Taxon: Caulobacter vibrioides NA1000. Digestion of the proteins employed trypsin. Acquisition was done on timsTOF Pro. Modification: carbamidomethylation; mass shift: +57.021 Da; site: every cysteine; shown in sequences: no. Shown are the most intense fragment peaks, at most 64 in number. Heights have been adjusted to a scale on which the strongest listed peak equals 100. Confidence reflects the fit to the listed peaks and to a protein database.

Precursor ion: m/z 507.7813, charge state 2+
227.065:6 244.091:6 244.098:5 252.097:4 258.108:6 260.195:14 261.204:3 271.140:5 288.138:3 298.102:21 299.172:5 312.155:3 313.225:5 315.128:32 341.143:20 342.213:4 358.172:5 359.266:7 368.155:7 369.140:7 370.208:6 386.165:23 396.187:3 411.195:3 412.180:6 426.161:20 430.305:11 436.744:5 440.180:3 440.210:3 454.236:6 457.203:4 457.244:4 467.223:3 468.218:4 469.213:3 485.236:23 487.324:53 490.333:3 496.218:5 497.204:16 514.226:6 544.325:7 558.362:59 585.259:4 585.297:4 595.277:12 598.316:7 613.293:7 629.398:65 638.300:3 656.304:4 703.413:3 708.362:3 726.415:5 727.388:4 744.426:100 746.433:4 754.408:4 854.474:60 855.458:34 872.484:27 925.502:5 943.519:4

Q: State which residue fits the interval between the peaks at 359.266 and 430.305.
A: Between the peaks lies a gap of 71.039, matching alanine (A), for which the residue mass is 71.037.

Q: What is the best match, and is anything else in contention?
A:
  AAQDAAGAVIK | 99%

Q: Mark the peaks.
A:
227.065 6 n/a
244.091 6 int. QD
244.098 5 n/a
252.097 4 n/a
258.108 6 int. DAA
260.195 14 y2
261.204 3 n/a
271.140 5 b3
288.138 3 n/a
298.102 21 n/a
299.172 5 int. AGAV
312.155 3 n/a
313.225 5 n/a
315.128 32 int. AQD
341.143 20 n/a
342.213 4 n/a
358.172 5 a4
359.266 7 y3
368.155 7 b4-H2O
369.140 7 b4-NH3
370.208 6 n/a
386.165 23 b4
396.187 3 n/a
411.195 3 n/a
412.180 6 n/a
426.161 20 n/a
430.305 11 y4
436.744 5 y9++
440.180 3 b5-NH3
440.210 3 n/a
454.236 6 n/a
457.203 4 b5
457.244 4 n/a
467.223 3 n/a
468.218 4 n/a
469.213 3 n/a
485.236 23 n/a
487.324 53 y5
490.333 3 n/a
496.218 5 n/a
497.204 16 n/a
514.226 6 n/a
544.325 7 n/a
558.362 59 y6
585.259 4 b7
585.297 4 n/a
595.277 12 n/a
598.316 7 n/a
613.293 7 n/a
629.398 65 y7
638.300 3 b8-H2O
656.304 4 b8
703.413 3 n/a
708.362 3 n/a
726.415 5 y8-H2O
727.388 4 y8-NH3
744.426 100 y8
746.433 4 n/a
754.408 4 n/a
854.474 60 y9-H2O
855.458 34 y9-NH3
872.484 27 y9
925.502 5 y10-H2O
943.519 4 y10

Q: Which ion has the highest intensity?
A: The ion observed at m/z 744.426 is y8. It represents the last 8 residues (DAAGAVIK), charge 1+.

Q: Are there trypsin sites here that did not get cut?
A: No missed cleavages.

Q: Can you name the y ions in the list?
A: y2, y3, y4, y5, y6, y7, y8, y9 and y10.

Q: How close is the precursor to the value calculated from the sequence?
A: Since the calculated m/z is 507.7826, the error works out to -2.5 ppm.